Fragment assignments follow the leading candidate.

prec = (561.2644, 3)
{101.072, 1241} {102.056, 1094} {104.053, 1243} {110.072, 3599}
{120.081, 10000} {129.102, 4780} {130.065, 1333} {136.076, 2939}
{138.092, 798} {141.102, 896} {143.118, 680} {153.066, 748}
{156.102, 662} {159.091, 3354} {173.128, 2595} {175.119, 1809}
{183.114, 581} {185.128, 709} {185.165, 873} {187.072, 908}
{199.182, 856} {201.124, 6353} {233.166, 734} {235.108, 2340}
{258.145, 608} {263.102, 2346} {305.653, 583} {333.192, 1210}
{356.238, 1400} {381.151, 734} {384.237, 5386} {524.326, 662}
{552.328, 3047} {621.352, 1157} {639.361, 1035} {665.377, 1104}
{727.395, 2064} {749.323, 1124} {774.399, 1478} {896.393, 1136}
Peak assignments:
333.192 y2+
749.323 y5+
896.393 y6+
384.237 b3+
552.328 b5+
639.361 b6+
129.102 y1-H2O+
621.352 b6-H2O+
356.238 a3+
101.072 imm. Q
104.053 imm. M
120.081 imm. F
159.091 imm. W
Proposed peptide: RQVPASM(ox)FDDWWK
How sure: confident
Elemental formula: C77H108N20O21S
Mass error: -0.3 ppm
Cleavages seen: 6 of 12
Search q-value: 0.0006
Source protein: NH(3)-dependent NAD(+) synthetase (nadE, P08164)
Protein's organism: Bacillus subtilis
Measured neutral mass: 1680.771 Da

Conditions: The sample was sourced from Bacillus subtilis subsp. subtilis str. 168. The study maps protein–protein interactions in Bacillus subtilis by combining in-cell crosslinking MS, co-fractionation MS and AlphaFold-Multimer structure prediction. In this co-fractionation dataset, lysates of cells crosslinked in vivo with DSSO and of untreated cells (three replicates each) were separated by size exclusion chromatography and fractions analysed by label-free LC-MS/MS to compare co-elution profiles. Sample conditions: strain: 168. The peptides come from proteins digested with trypsin. Spectra were acquired on Q Exactive.